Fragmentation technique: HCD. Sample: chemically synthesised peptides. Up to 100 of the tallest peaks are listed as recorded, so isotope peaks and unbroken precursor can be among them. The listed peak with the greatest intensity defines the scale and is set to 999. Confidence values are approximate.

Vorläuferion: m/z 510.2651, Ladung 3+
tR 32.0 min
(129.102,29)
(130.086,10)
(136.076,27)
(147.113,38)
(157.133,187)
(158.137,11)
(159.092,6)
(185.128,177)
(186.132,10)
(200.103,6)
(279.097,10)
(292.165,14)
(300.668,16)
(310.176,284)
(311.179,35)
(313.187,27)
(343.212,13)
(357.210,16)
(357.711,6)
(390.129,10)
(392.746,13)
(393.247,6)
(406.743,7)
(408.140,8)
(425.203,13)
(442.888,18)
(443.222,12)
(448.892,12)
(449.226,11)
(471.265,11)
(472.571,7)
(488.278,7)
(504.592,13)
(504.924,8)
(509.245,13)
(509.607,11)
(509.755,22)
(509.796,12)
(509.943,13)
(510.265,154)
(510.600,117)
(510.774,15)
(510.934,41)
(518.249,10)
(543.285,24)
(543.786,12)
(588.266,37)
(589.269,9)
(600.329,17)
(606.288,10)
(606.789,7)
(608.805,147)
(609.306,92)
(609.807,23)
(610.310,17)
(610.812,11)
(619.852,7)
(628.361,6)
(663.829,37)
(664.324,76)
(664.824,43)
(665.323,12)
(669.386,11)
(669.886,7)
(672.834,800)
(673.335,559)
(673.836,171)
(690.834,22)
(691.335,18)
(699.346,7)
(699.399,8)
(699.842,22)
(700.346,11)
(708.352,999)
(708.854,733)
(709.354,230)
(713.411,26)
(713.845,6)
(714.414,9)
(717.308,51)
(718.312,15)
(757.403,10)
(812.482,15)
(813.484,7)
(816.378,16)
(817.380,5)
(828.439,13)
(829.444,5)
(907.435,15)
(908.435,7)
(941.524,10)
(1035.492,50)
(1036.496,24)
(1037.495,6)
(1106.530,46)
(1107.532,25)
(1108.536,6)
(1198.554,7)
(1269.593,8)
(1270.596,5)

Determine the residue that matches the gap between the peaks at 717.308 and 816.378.
Spacing 99.070 -> valine (V), residue mass 99.068.

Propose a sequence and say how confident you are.
1. IAQMRIVEYDYK (prob. 99%)

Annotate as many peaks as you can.
y_11++: 708.352
y_10++: 672.834
y_11++ 13C: 708.854
y_10++ 13C: 673.335
y_2+: 310.176
y_11++ 13C2: 709.354
a_2+: 157.133
b_2+: 185.128
y_10++ 13C2: 673.836
p+++: 510.265
y_9++: 608.805
p+++ 13C: 510.600
y_9++ 13C: 609.306
y_10-NH3++: 664.324
y_5+: 717.308
y_10-NH3++ 13C: 664.824
p+++ 13C2: 510.934
y_1+: 147.113
y_10-H2O++: 663.829
y_4+: 588.266
y_2+ 13C: 311.179
y_1-H2O+: 129.102
b_3+: 313.187
immonium Y: 136.076
b_6+: 713.411
y_8++: 543.285
y_9++ 13C2: 609.807
y_11-NH3++: 699.842
b_5+: 600.329
y_9++ 13C3: 610.310
y_6+: 816.378
b_5++: 300.668
b_6++: 357.210
y_5+ 13C: 718.312
b_7+: 812.482
y_2-H2O+: 292.165
p-NH3+++: 504.592
y_3+: 425.203
y_8++ 13C: 543.786
y_10-NH3++ 13C2: 665.323
y_10+++: 448.892
a_2+ 13C: 158.137
b_8++: 471.265
y_11-NH3++ 13C: 700.346
y_10+++ 13C: 449.226
b_2+ 13C: 186.132
b_8+: 941.524
int(YD): 279.097
int(EYD-H2O): 390.129
y_1-NH3+: 130.086
b_6+ 13C: 714.414
y_4+ 13C: 589.269
p-NH3+++ 13C: 504.924
int(EYD): 408.140
b_7++: 406.743
y_11+++: 472.571
b_7+ 13C: 813.484
y_11-H2O++: 699.346
int(AQ): 200.103
b_6++ 13C: 357.711
y_6+ 13C: 817.380